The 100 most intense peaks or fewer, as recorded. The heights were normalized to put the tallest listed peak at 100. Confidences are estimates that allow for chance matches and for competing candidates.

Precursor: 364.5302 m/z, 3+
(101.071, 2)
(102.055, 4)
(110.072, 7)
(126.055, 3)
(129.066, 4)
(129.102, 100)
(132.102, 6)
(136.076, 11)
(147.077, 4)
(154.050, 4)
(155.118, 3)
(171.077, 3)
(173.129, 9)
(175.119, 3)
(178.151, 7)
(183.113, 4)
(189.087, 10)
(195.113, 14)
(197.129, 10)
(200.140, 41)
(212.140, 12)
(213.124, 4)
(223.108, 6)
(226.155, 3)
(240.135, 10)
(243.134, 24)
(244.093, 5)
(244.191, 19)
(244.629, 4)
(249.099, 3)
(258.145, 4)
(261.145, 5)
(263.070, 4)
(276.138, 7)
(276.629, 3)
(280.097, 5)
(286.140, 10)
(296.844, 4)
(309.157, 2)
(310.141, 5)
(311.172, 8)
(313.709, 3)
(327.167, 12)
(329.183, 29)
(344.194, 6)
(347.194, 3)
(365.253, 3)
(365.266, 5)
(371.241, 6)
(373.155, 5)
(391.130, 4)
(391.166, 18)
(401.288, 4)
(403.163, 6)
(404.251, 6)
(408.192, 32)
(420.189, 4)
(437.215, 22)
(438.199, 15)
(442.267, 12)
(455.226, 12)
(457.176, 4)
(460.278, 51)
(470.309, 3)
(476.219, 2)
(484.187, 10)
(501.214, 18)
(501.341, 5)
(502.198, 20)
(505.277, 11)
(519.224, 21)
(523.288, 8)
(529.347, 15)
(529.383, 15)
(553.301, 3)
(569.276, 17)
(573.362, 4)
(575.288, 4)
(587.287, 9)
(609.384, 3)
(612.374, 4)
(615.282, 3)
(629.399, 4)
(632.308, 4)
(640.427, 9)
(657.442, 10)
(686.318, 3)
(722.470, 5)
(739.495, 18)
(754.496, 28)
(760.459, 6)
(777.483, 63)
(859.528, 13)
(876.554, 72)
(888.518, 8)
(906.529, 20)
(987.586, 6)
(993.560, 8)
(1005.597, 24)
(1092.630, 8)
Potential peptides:
  KM(ox)DQLAKEL 0.99
PTMs: oxidation on M2
Formula: C46H82N12O16S
Theoretical neutral mass: 1090.5692 Da
Matched intensity: 21%
Cleavages seen: 6 of 8
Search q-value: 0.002
Protein's organism: Homo sapiens
Observed mass: 1090.569 Da
Order taken from the database: K1-M2, A6-K7
Assigned peaks: [(132.102, "y1"), (261.145, "y2"), (460.278, "y4"), (573.362, "y5"), (276.138, "b2"), (391.166, "b3"), (519.224, "b4"), (632.308, "b5"), (243.134, "y2-H2O"), (442.267, "y4-H2O"), (212.140, "b2-CH4SO"), (327.167, "b3-CH4SO"), (373.155, "b3-H2O"), (455.226, "b4-CH4SO"), (501.214, "b4-H2O"), (502.198, "b4-NH3"), (615.282, "b5-NH3"), (686.318, "b6-NH3"), (101.071, "immonium Q"), (102.055, "immonium E")]

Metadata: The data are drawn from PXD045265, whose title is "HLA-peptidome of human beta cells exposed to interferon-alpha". The sample material stems from Homo sapiens. Sample details: strain: ECN90 beta-cell line; material: pancreatic beta cells; treatment: interferon-alpha; fraction: odd HPLC fractions pool. The peptides went into the measurement without being digested by a protease. Run on Q Exactive HF.